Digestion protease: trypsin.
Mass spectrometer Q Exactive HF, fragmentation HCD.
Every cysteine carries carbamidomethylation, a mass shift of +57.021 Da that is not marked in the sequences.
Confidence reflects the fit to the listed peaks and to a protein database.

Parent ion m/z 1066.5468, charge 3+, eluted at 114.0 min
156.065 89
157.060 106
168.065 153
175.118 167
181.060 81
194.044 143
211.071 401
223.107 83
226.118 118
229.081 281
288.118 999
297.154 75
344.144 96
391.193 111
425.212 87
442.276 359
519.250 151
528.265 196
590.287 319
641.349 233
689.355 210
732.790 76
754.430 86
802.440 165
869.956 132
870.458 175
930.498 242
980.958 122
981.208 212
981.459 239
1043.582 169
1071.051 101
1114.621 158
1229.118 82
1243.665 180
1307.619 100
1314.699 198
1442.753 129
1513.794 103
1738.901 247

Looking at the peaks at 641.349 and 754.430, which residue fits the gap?
The residue mass of leucine or isoleucine (L/I) is 113.084, which matches the gap of 113.081.

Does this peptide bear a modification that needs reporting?
None.

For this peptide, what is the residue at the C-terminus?
Arginine, i.e. R.

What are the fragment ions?
590.287: y5+, 1738.901: y16+, 930.498: y8+, 641.349: b6+, 689.355: y6+, 1314.699: y12+, 528.265: b5+, 1243.665: y11+, 870.458: y16++ iso1, 1043.582: y9+, 175.118: y1+, 802.440: y7+, 1114.621: y10+, 519.250: y4+, 869.956: y16++, 1442.753: y13+, 226.118: internal PQ, 391.193: y3+, 1513.794: y14+, 1071.051: y20++, 344.144: b3+, 425.212: internal PQAQ, 754.430: b7+, 297.154: internal APQ

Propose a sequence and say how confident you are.
VEDLAILSTDPSFAPQAQAEALQLVAQTDR
Confidence: confident

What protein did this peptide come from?
Uncharacterized protein (NVIE_017570, A0A060HLC3), residues 178 to 207.

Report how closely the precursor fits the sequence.
The error is -2.1 ppm relative to the theoretical m/z of 1066.5490.

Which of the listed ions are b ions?
b3, b5, b6 and b7.